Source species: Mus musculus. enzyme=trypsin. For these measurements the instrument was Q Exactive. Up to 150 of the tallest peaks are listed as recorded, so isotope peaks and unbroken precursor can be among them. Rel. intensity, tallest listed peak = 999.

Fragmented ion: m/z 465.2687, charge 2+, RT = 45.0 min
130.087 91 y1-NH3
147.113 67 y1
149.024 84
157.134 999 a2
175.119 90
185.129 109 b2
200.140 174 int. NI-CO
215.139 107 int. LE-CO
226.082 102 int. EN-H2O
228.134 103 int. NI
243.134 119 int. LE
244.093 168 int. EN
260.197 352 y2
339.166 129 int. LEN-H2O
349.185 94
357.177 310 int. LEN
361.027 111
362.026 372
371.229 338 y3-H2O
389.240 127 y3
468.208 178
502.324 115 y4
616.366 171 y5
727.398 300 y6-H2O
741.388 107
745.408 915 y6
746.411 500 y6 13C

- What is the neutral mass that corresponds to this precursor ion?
  928.523 Da, from (m/z − 1.00728) × 2.

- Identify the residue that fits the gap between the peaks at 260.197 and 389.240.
  The separation is 129.043, consistent with glutamate (E) at residue mass 129.043.

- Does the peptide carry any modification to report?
  Nope.

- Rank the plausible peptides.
  ALENIELK (99%)

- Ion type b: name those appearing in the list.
  b2.